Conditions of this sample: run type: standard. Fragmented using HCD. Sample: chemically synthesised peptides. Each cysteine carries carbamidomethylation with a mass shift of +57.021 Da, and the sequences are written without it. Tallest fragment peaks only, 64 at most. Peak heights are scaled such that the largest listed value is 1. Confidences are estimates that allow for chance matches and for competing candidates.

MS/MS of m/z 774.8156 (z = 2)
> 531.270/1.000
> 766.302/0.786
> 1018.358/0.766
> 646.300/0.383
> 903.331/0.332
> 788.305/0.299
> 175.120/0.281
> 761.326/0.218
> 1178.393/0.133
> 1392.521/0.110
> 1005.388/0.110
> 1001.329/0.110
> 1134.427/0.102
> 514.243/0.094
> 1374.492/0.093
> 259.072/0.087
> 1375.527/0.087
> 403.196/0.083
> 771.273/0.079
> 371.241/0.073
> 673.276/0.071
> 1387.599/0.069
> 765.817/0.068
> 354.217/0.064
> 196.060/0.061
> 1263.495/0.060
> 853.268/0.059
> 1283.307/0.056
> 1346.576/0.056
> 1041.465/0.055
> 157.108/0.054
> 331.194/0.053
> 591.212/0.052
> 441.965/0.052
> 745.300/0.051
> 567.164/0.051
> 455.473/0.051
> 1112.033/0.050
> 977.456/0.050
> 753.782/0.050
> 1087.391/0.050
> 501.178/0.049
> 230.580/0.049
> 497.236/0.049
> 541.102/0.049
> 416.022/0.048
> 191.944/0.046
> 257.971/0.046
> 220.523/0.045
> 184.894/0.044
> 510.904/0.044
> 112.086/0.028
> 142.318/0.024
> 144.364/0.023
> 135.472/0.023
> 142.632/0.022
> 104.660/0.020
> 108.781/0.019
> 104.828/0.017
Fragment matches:
112.086  immonium R-NH3
157.108  y(1)-H2O
175.120  y(1)
354.217  y(3)-NH3
371.241  y(3)
501.178  b(8)-NH3^2
514.243  y(4)-NH3
531.270  y(4)
646.300  y(5)
673.276  b(5)
761.326  y(6)
765.817  precursor-H2O^2
766.302  precursor-NH3^2
771.273  b(6)-NH3
788.305  b(6)
903.331  b(7)
1001.329  b(8)-NH3
1005.388  y(8)
1018.358  b(8)
1134.427  y(9)
1178.393  b(9)
1263.495  y(10)
1374.492  b(11)
1392.521  y(11)
First choice: REEEEDDDCPVR 0.99
PTMs: only the fixed ones; Elemental formula: C59H93N19O28S; Calculated mass: 1547.6158 Da; Precursor mass error: +0.5 ppm; Matched intensity: 76%; Bond coverage: 10 of 11; Precursor neutral mass: 1547.617 Da